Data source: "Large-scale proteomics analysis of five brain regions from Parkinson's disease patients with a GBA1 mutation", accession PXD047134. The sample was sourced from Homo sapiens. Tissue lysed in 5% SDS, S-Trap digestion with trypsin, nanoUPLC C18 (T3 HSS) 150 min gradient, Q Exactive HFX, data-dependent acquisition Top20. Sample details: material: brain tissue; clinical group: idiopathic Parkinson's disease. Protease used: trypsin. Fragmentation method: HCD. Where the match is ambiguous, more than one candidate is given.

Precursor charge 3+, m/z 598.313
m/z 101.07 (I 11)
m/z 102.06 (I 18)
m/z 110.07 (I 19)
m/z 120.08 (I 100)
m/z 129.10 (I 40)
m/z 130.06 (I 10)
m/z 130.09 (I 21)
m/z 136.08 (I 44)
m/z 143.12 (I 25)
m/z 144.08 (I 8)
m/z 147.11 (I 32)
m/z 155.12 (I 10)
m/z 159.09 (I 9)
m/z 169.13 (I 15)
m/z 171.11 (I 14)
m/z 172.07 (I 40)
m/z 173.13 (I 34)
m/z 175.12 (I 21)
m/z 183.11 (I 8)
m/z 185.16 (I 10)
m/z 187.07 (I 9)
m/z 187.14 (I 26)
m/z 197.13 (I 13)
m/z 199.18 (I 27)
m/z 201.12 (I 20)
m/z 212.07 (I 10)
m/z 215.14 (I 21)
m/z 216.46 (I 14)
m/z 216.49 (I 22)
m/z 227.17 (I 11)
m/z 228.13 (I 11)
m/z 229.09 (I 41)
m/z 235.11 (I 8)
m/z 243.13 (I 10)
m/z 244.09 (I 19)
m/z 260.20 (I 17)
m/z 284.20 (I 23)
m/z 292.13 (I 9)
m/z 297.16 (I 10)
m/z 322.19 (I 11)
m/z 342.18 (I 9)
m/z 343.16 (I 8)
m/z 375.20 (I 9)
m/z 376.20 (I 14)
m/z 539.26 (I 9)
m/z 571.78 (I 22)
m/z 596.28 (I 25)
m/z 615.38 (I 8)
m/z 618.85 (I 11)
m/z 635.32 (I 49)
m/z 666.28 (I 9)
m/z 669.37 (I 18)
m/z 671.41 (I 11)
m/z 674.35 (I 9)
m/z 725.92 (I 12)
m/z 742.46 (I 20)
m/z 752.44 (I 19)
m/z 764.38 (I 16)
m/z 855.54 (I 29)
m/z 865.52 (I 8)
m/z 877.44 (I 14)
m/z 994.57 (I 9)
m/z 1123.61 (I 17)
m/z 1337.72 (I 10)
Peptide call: GLIVYQLENQPSEFR
Match confidence: 90%
PTMs: none
Monoisotopic mass: 1791.9155 Da
Share of listed intensity explained: 27%
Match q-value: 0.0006
Organism: Homo sapiens
What each peak is: 101.07 [Imm-Q] | 102.06 [Imm-E] | 120.08 [Imm-F] | 136.08 [Imm-Y] | 143.12 [a2] | 171.11 [b2] | 175.12 [y1] | 284.20 [b3] | 322.19 [y2] | 635.32 [y5]